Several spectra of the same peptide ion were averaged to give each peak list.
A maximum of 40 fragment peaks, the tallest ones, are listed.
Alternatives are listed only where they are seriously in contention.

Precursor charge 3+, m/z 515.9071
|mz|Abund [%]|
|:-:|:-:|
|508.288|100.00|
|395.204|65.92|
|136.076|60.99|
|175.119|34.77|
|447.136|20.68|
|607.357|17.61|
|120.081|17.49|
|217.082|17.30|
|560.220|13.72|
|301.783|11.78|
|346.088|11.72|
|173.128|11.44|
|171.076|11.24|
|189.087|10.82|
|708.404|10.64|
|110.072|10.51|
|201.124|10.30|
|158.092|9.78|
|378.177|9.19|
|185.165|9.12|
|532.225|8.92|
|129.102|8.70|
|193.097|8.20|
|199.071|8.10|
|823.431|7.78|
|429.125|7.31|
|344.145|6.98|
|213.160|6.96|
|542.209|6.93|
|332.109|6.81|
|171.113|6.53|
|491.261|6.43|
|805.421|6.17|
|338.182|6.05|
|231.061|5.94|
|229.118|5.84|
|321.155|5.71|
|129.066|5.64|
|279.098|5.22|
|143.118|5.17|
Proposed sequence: TDDDLYDTVIGYR [firm, 99%]
Chemical formula: C67H100N16O26
Monoisotopic mass: 1544.6995 Da
Bond coverage: 11 of 12
Species: Escherichia coli
Annotation:
136.076: immonium Y
143.118: internal IG-CO
158.092: y1-NH3+
171.113: internal IG
173.128: internal TV-CO
175.119: y1+
185.165: internal VI-CO
189.087: a2+
199.071: b2-H2O+
201.124: internal TV
213.160: internal VI
217.082: b2+
229.118: internal DL
231.061: internal DD
279.098: internal YD
321.155: y2-NH3+
332.109: b3+
338.182: y2+
344.145: internal DDL
346.088: internal DDD
378.177: y3-NH3+
395.204: y3+
429.125: b4-H2O+
447.136: b4+
491.261: y4-NH3+
508.288: y4+
532.225: a5+
542.209: b5-H2O+
560.220: b5+
607.357: y5+
708.404: y6+
805.421: y7-H2O+
823.431: y7+

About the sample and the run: Sample from Escherichia coli. Fragmentation technique: HCD.